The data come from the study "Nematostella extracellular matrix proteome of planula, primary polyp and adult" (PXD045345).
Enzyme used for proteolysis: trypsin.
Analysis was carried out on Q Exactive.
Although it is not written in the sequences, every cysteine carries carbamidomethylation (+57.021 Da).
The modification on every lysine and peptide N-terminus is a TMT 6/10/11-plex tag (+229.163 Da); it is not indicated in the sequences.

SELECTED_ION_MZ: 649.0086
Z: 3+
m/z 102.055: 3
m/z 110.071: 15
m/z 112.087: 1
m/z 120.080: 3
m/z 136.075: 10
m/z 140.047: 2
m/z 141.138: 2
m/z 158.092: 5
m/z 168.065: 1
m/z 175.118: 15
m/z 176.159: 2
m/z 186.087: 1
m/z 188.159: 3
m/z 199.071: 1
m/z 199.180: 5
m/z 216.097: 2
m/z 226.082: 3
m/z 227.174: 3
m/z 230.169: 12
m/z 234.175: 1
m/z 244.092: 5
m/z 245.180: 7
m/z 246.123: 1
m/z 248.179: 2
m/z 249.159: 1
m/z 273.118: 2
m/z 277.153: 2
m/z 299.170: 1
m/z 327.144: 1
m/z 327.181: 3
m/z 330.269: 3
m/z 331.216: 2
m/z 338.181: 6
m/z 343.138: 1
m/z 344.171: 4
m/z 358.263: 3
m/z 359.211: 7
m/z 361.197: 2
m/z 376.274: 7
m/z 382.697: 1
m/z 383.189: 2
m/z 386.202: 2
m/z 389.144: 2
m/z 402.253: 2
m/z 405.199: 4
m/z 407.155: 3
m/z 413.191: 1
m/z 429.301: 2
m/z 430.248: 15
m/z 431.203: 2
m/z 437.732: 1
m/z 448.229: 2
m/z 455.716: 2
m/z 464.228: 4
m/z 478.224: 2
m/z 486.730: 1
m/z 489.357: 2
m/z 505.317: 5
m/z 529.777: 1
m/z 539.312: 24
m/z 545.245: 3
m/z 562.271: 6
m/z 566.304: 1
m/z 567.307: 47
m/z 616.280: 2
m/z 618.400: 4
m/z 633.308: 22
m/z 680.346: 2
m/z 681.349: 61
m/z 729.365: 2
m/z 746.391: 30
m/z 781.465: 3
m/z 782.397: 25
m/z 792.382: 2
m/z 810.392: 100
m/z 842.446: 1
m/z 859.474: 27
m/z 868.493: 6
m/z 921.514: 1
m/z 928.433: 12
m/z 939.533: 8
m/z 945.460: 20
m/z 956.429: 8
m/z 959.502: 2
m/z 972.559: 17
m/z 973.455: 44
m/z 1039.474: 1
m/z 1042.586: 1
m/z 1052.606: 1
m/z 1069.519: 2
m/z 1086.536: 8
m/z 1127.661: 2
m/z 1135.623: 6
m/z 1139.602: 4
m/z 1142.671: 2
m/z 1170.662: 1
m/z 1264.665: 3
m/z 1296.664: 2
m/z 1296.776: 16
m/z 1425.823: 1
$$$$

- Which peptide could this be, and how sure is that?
  EAHNEYLIIANSWR
Confidence in the match: almost certain, 99%

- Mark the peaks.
  imm E = 102.055 | imm H = 110.071 | imm R-NH3 = 112.087 | imm Y = 136.075 | y1-NH3 = 158.092 | y1 = 175.118 | internal-AN = 186.087 | internal-LI-CO = 199.180 | internal-NE-CO = 216.097 | internal-NE-H2O = 226.082 | internal-LI = 227.174 | cleaved tag = 230.169 | internal-NE = 244.092 | internal-YL-CO = 249.159 | internal-ANS = 273.118 | internal-YL = 277.153 | internal-IAN = 299.170 | a1 = 331.216 | y2-NH3 = 344.171 | b1 = 359.211 | y2 = 361.197 | internal-IANS = 386.202 | internal-NEY-H2O = 389.144 | a2 = 402.253 | internal-NEY = 407.155 | b2 = 430.248 | y3-NH3 = 431.203 | y3 = 448.229 | b6-H2O^2+ = 478.224 | a3 = 539.312 | y4-NH3 = 545.245 | y4 = 562.271 | b3 = 567.307 | y5-NH3 = 616.280 | y5 = 633.308 | b4 = 681.349 | y6-NH3 = 729.365 | y6 = 746.391 | a5 = 782.397 | b5-H2O = 792.382 | b5 = 810.392 | y7-NH3 = 842.446 | y7 = 859.474 | a6 = 945.460 | b6-NH3 = 956.429 | y8 = 972.559 | b6 = 973.455 | b7-NH3 = 1069.519 | b7 = 1086.536 | y9 = 1135.623 | y10 = 1264.665